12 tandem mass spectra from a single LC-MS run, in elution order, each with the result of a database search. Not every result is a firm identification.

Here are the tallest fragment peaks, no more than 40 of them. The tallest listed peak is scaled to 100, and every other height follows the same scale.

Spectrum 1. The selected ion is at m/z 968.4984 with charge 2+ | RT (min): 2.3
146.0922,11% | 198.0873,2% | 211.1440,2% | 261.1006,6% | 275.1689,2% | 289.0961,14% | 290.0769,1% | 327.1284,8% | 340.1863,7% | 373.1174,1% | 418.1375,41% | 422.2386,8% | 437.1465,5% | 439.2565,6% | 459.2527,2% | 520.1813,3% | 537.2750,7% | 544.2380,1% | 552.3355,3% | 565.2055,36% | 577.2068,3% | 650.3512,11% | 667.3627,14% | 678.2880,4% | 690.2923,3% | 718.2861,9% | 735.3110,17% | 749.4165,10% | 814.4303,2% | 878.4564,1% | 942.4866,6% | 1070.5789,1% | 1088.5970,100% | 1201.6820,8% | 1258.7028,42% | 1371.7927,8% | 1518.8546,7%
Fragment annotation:
275.17: y2 +QK
422.24: y3 +F
650.35: y5 +LD
749.42: y6 +V
878.46: y7 +E
1088.60: y9 +PL
1201.68: y10 +I
1258.70: y11 +G
1371.79: y12 +L
1518.85: y13 +F
289.10: b2 +[Carbamidomethyl]-AC[Carbamidomethyl]
418.14: b3 +E
565.21: b4 +F
678.29: b5 +L
735.31: b6 +G
1070.58: y9-H2O
261.10: a2
211.14: int IP
340.19: int PLE
437.15: int C[Carbamidomethyl]EF
439.26: int PLEV
552.34: int PLEVL
667.36: int PLEVLD
Best hit: [Carbamidomethyl]-AC[Carbamidomethyl]EFLGIPLEVLDFQK
Chance of being right: 90%
Also possible: n/a
Elemental formula: C89H138N20O26S

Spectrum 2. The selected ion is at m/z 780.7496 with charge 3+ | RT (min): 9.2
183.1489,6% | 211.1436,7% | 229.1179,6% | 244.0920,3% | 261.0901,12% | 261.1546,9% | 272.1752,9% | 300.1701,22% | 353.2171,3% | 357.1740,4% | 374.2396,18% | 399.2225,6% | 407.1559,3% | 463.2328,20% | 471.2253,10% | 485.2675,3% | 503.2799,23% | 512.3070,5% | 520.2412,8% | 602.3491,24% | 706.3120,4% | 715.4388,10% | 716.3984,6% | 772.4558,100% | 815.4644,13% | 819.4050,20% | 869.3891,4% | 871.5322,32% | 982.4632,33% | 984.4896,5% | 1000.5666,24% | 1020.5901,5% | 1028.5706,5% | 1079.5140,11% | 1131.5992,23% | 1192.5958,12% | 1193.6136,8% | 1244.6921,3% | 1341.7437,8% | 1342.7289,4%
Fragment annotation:
261.15: y2 +NK
374.24: y3 +L
503.28: y4 +E
602.35: y5 +V
715.44: y6 +I
772.46: y7 +G
871.53: y8 +V
1000.57: y9 +E
300.17: b2 +IW
463.23: b3 +Y
485.27: y4-H2O
272.18: a2
183.15: int PL-CO
211.14: int PL
229.12: int EV
357.17: int ELN
399.22: int EVGI
Best hit: IWYLKDYPLM[Oxidation]EVGIVELNK isolated at M+1
Chance of being right: 65%
Also possible: IWYLKDYP[Oxidation]LMEVGIVELNK isolated at M+1, probability 30%
Too few site-determining ions to place the modification firmly.

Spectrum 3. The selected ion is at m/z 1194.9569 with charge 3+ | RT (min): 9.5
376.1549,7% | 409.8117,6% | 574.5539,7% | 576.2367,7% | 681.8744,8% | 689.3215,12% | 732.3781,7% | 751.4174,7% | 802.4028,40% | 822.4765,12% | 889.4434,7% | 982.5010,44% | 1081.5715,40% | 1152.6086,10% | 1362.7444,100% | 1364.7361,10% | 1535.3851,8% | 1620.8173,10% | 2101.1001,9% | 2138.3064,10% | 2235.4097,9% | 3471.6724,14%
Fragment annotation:
822.48: y8
982.50: y9 +C[Carbamidomethyl]
1081.57: y10 +V
1152.61: y11 +A
1362.74: y13 +PL
681.87: y13^2
Best hit: AEIMDLLSPIGSVYQAGTLSGNPLAVC[Carbamidomethyl]AGLSALYK isolated at M+3
Chance of being right: 60%
Also possible: n/a

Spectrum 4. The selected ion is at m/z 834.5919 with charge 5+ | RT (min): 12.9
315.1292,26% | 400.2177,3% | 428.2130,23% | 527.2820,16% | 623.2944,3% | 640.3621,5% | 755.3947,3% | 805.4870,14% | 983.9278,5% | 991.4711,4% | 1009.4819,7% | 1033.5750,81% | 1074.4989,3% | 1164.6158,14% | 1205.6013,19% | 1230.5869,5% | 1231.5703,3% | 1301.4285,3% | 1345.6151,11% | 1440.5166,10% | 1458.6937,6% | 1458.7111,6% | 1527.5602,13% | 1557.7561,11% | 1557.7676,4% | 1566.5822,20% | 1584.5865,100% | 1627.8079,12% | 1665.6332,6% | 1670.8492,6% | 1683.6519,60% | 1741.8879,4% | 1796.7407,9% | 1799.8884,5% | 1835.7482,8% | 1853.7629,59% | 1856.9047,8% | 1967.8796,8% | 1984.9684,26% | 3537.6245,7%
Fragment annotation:
1853.76: y16
315.13: b3 +[Carbamidomethyl]-GAE
428.21: b4 +I
527.28: b5 +V
640.36: b6 +L
755.39: b7 +D
1835.75: y16-H2O
400.22: a4
Best hit: [Carbamidomethyl]-GAEIVLDGVEYMVLELEDILGIVSSGSC[Carbamidomethyl]C[Carbamidomethyl]HTDNHDHK
Chance of being right: 35%
Also possible: n/a

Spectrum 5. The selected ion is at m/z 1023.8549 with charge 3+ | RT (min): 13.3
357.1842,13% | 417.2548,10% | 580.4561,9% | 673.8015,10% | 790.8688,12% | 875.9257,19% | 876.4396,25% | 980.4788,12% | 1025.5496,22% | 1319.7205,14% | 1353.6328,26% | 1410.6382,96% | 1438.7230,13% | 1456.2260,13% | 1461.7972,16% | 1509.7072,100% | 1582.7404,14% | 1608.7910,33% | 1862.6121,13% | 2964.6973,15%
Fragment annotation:
1319.72: y12
1461.80: y14 +AA
1353.63: b11
1410.64: b12 +G
1509.71: b13 +V
1608.79: b14 +V
875.93: b16^2 +AA
Best hit: AVYDRN[Deamidated]GYLYHGVVAAFAESLRENGIAL
Chance of being right: 50%
Also possible: n/a

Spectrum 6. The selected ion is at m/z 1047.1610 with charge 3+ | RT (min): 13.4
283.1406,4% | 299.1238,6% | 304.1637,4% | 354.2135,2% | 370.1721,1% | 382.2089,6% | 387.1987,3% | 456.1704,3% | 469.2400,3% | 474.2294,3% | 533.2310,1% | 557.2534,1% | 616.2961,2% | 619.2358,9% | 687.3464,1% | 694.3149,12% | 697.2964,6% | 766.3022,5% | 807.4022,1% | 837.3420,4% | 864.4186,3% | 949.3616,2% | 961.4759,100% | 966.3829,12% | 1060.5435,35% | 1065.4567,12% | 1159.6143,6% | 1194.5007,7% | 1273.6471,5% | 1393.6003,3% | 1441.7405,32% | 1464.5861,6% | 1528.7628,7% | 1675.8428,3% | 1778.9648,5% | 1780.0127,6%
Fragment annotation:
387.20: y3 +PDR
474.23: y4 +S
694.31: y6 +GY
807.40: y7 +I
864.42: y8 +G
961.48: y9 +P
1060.54: y10 +V
1159.61: y11 +V
1273.65: y12 +N
1441.74: y14 +PA
1528.76: y15 +S
1675.84: y16 +F
456.17: b4
619.24: b5 +Y
766.30: b6 +F
837.34: b7 +A
966.38: b8 +E
1065.46: b9 +V
1194.50: b10 +E
1393.60: b12 +QA
370.17: y3-NH3
949.36: b8-NH3
283.14: int PAN
382.21: int PANV
Best hit: NPEN[Deamidated]YFAEVEQAAFSPANVVPGIGYSPDR
Chance of being right: 50%
Also possible: N[Deamidated]PENYFAEVEQAAFSPANVVPGIGYSPDR, probability 50%
Too few site-determining ions to place the modification firmly.

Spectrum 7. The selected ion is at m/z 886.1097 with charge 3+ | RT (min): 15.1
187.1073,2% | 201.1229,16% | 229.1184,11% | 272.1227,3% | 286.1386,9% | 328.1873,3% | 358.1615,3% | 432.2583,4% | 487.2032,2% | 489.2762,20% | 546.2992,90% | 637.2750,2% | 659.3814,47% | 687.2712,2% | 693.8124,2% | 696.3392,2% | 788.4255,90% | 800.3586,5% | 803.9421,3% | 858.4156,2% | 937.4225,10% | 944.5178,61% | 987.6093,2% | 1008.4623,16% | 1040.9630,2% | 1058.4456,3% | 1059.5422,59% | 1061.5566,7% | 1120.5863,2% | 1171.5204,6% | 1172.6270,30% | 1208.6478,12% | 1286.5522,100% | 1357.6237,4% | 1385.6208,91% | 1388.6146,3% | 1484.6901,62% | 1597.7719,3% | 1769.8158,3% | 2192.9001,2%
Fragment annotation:
432.26: y4
489.28: y5 +G
546.30: y6 +G
659.38: y7 +L
788.43: y8 +E
944.52: y10 +GV
1059.54: y11 +N[Deamidated]
1172.63: y12 +L
229.12: b2 +DL
358.16: b3 +E
487.20: b4 +E
937.42: b8
1008.46: b9 +A
1171.52: b10 +Y
1286.55: b11 +D
1385.62: b12 +V
1484.69: b13 +V
1597.77: b14 +L
1769.82: b16 +N[Deamidated]G
201.12: a2
1357.62: a12
272.12: int N[Deamidated]GV
286.14: int LN[Deamidated]G
328.19: int VLN[Deamidated]
Best hit: DLEEIEAHAYDVVLN[Deamidated]GVELGGGSIR
Chance of being right: 50%
Also possible: DIEEIEAHAYDVVLN[Deamidated]GVELGGGSIR, probability 50%
I/L variants: identical fragment masses.

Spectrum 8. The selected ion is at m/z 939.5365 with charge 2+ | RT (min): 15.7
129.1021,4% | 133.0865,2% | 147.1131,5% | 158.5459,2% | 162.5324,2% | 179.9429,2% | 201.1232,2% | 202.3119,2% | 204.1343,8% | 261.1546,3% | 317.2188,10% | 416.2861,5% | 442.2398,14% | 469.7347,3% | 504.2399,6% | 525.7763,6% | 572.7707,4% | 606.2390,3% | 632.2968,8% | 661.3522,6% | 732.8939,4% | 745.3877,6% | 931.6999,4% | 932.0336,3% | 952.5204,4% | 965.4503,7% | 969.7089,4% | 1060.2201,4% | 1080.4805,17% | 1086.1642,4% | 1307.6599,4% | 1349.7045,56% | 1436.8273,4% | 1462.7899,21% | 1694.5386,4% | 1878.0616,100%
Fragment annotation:
147.11: y1 +K
204.13: y2 +G
317.22: y3 +L
416.29: y4 +V
1436.83: y13
442.24: b3 +[Carbamidomethyl]-RLD
525.78: b8^2
1349.70: b11 +IGE
1462.79: b12 +L
129.10: y1-H2O
1878.06: precursor
Best hit: [Carbamidomethyl]-RLDHLMNLIGELVLGK
Chance of being right: 35%
Also possible: n/a

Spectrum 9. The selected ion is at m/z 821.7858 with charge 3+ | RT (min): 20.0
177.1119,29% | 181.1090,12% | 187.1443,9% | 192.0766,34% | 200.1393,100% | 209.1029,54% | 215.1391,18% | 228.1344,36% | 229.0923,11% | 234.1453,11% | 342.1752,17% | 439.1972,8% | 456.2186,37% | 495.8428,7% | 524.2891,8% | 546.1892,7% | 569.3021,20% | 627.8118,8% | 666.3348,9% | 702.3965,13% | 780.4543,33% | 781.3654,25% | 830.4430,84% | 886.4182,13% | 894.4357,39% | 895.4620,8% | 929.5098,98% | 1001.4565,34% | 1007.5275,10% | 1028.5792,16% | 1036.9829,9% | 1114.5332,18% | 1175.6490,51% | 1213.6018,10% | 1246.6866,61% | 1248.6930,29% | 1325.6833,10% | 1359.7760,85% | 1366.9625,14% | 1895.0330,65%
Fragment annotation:
702.40: y6
830.44: y8 +GA
929.51: y9 +V
1028.58: y10 +V
1175.65: y11 +F
1246.69: y12 +A
1359.78: y13 +L
780.45: y15^2 +TV
1895.03: y18 +YTA
228.13: b2 +[Carbamidomethyl]-GL
342.18: b3 +N
456.22: b4 +N
569.30: b5 +I
439.20: b4-NH3
200.14: a2
229.09: int NN
Best hit: [Carbamidomethyl]-GLNNIYTATVLAFVVGAQEAAKR
Chance of being right: 70%
Also possible: n/a

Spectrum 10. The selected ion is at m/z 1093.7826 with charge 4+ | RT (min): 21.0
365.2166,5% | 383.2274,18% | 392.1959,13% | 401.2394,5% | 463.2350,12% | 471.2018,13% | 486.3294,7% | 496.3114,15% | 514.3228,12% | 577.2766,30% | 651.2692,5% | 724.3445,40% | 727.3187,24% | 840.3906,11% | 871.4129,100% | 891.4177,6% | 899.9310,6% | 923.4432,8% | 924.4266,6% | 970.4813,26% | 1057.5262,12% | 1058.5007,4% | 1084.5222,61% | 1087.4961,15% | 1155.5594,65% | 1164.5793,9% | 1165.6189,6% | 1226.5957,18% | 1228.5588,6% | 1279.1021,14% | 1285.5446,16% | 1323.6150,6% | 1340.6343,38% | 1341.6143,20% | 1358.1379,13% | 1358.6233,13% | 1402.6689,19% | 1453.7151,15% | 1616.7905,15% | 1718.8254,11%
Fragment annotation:
392.20: y3 +MNK
463.24: y4 +A
577.28: y5 +N
724.34: y6 +F
871.41: y7 +F
970.48: y8 +V
1084.52: y9 +N
1155.56: y10 +A
1226.60: y11 +A
1340.63: y12 +N
1453.72: y13 +L
1616.79: y14 +Y
401.24: b4
514.32: b5 +I
1164.58: b11
1323.62: y12-NH3
383.23: b4-H2O
496.31: b5-H2O
486.33: a5
Best hit: VLSTIGSQTNYGTNTNFPNM[Oxidation]QQQLTYLNAANVFFNAMNK isolated at M+1
Chance of being right: 90%
Also possible: n/a
Elemental formula: C191H292N52O62S2

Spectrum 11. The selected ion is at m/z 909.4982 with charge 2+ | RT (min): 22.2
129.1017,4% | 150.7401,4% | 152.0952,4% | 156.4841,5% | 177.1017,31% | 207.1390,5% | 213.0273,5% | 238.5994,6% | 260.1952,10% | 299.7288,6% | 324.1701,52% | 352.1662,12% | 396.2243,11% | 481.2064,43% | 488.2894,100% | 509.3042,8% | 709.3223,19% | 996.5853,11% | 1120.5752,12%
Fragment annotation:
260.20: y2 +IK
488.29: y4 +PM
996.59: y9
352.17: b2 +[Carbamidomethyl]-FF
481.21: b3 +E
709.32: b5 +LD
129.10: y1-H2O
177.10: a1
324.17: a2
396.22: int IPNA
509.30: int PNALI
Best hit: [Carbamidomethyl]-FFELDIPNALIPMIK
Chance of being right: 40%
Also possible: n/a

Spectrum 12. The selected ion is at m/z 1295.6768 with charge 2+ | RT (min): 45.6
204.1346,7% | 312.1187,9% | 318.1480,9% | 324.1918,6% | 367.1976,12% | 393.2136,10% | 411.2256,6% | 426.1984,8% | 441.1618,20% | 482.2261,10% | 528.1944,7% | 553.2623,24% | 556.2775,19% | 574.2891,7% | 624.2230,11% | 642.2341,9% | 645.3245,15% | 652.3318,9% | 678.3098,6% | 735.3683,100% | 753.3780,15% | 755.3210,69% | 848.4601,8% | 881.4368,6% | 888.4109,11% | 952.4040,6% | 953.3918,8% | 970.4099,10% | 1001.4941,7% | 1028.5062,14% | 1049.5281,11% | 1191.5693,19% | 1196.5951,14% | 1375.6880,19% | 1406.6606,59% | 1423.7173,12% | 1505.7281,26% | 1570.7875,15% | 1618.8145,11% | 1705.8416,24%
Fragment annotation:
735.37: y6
848.46: y7 +I
1049.53: y9 +NS
1196.60: y10 +F
1423.72: y12 +NL
1570.79: y13 +F
324.19: b3-NH3
411.23: b4-NH3
574.29: b5-NH3
645.32: b6-NH3
426.20: int PAEQ
Best hit: QVISYAKDIFNLFNSIPAEQYK isolated at M+2
Chance of being right: 90%
Also possible: n/a
Elemental formula: C121H182N28O35

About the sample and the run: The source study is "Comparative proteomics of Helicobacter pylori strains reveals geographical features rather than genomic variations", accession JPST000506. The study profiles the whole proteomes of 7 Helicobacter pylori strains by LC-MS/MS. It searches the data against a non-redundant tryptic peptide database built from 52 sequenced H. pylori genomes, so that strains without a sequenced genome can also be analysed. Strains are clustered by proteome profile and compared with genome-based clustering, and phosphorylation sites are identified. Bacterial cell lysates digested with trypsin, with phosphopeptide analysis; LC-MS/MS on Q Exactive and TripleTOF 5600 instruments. The sample: organism: Helicobacter pylori. Digestion enzyme: trypsin.